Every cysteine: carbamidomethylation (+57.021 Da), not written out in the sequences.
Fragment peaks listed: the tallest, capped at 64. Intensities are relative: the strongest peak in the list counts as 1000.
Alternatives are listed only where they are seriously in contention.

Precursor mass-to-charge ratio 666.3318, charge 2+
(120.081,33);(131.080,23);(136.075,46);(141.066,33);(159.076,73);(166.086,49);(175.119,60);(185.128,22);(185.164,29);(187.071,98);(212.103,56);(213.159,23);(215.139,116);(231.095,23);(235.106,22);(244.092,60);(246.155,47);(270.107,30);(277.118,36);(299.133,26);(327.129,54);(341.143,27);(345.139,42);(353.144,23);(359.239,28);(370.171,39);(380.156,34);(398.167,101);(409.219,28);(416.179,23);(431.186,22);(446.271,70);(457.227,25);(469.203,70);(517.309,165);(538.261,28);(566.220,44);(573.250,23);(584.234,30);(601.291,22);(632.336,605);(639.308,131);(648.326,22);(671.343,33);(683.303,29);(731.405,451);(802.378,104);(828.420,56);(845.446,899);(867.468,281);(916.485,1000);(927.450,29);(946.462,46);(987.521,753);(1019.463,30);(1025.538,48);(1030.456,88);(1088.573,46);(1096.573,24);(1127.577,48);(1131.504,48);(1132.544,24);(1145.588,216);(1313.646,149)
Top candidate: GEGTAANVDASIAR (confident)
Mods: none | Bond coverage: 12 of 13 | Protein match: Penicillin-binding protein (APY09_02750, A0A0V8RZA3) | Organism: Schaalia odontolytica | Neutral mass: 1330.649 Da | Residues whose order the peaks leave open: G1-E2
Peak assignments:
ion	m/z
y9	916.485
y8	845.446
y10	987.521
y6	632.336
y7	731.405
y12	1145.588
y5	517.309
b5-H2O	398.167
b2	187.071
a2	159.076
y4	446.271
b6-H2O	469.203
y1	175.119
b3	244.092
y8-NH3	828.420
b4-H2O	327.129
y12-H2O	1127.577
y2	246.155
y11	1088.573
b4	345.139
b7-NH3	584.234
b8-NH3	683.303
y3	359.239
b5	416.179
int(IA)	185.128

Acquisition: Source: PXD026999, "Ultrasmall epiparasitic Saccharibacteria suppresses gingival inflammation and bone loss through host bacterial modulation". Organism(s): Schaalia odontolytica. Sample details: material: cell wall; medium: brain heart infusion (BHI) broth; time: 24 h growth; extract: mutanolysin-released cell wall proteins. The sample was digested using trypsin. For these measurements the instrument was Orbitrap Fusion.